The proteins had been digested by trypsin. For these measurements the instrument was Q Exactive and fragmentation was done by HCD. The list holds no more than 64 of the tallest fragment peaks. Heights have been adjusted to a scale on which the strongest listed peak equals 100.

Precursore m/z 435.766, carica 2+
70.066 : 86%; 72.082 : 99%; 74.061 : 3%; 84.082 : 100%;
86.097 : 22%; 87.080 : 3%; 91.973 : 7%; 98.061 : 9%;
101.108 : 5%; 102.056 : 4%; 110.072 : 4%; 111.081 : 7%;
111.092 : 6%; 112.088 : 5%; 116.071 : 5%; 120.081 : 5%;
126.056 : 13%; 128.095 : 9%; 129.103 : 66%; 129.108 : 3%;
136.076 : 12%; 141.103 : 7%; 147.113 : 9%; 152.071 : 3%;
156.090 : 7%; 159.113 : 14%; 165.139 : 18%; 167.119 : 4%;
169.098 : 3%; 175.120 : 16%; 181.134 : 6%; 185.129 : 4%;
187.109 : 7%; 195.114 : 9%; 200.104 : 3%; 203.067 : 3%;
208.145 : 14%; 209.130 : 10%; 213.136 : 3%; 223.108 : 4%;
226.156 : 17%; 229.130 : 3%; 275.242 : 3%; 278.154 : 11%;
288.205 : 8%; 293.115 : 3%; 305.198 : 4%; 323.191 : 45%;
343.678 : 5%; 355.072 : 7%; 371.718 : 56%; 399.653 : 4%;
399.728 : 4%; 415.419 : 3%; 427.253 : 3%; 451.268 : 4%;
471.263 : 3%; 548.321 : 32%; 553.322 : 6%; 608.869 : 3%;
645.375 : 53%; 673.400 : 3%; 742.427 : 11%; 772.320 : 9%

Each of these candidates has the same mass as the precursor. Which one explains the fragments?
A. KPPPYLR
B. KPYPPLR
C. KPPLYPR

A

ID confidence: very high
Fragment annotation:
m/z 175.120: y1 +R
m/z 288.205: y2 +L
m/z 451.268: y3 +Y
m/z 548.321: y4 +P
m/z 645.375: y5 +P
m/z 323.191: y5(2+)
m/z 742.427: y6 +P
m/z 371.718: y6(2+)
m/z 226.156: b2 +KP
m/z 208.145: b2-18
m/z 209.130: b2-17
m/z 305.198: b3-18
m/z 101.108: a1
m/z 427.253: precursor-17(2+)
m/z 167.119: int PP-28
m/z 195.114: int PP
m/z 471.263: int PPYL
m/z 70.066: P immonium
m/z 84.082: K-17 immonium
m/z 86.097: L/I immonium
m/z 112.088: R-17 immonium
m/z 136.076: Y immonium